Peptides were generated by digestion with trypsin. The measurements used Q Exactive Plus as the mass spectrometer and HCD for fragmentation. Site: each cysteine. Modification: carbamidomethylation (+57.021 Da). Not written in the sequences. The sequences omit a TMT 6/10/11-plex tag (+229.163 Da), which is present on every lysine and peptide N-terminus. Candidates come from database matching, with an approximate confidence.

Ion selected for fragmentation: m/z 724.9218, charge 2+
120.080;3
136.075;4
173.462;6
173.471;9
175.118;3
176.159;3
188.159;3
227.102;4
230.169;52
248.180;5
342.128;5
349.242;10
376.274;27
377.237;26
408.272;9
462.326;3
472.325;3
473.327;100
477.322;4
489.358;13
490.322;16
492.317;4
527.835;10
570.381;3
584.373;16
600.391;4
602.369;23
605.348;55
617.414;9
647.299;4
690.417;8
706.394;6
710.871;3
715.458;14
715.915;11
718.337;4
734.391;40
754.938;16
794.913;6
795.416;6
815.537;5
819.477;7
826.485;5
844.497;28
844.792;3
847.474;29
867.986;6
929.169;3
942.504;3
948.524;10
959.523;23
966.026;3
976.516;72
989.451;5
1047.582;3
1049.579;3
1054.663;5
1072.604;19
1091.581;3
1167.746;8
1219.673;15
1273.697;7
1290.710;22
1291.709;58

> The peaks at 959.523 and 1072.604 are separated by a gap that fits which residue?
Here the gap is 113.081, a match for leucine or isoleucine (L/I) with its residue mass of 113.084.

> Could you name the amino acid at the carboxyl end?
The residue is lysine (K).

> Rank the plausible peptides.
FLDEIEPK
Confidence: 0.99

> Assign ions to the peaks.
120.080 imm. F
227.102 internal-EP
230.169 tag ion
349.242 a1+
376.274 y1+
377.237 b1+
462.326 a2+
473.327 y2+
490.322 b2+
602.369 y3+
605.348 b3+
706.394 a4+
715.458 y4+
715.915 parent-H2O++
734.391 b4+
819.477 a5+
826.485 y5-H2O+
844.497 y5+
847.474 b5+
942.504 y6-NH3+
948.524 a6+
959.523 y6+
976.516 b6+
1072.604 y7+

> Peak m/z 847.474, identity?
The identity of the m/z 847.474 peak is b5+: the first 5 residues (FLDEI), charge 1+.

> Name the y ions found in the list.
y1, y2, y3, y4, y5, y6 and y7.